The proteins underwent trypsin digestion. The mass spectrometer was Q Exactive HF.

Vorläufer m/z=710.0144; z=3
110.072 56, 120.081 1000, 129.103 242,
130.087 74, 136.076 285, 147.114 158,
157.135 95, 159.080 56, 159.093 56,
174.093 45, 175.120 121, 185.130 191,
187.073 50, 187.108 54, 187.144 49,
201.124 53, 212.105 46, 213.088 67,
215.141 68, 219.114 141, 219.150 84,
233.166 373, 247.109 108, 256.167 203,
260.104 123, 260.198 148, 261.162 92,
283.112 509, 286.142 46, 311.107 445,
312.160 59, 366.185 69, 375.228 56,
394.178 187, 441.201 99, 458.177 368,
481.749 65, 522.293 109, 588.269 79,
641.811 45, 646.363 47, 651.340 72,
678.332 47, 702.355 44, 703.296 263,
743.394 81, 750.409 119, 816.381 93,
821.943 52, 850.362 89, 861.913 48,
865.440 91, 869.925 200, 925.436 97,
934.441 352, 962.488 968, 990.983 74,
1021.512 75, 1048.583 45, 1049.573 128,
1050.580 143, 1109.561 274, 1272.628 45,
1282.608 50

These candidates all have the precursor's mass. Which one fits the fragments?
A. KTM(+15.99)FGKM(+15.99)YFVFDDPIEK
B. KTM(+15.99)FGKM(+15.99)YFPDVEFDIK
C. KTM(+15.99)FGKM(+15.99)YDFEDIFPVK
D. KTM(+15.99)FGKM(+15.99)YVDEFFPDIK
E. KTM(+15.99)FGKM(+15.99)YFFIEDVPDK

The answer is KTM(+15.99)FGKM(+15.99)YFPDVEFDIK, option B. In terms of matched b and y ions, the counts are 5 for A, 11 for B, 3 for C, 5 for D and 5 for E.

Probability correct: 99%
Annotated peaks: Imm-F = 120.081, y1-18 = 129.103, y1-17 = 130.087, Imm-Y = 136.076, y1 = 147.114, y2 = 260.198, int(PDV) = 312.160, y3 = 375.228, int(PDVE) = 441.201, int(M(+15.99)YF) = 458.177, y8^2 = 481.749, y4 = 522.293, int(PDVEF) = 588.269, y5 = 651.340, int(PDVEFD) = 703.296, y6 = 750.409, y7 = 865.440, y8 = 962.488, y9 = 1109.561, y10 = 1272.628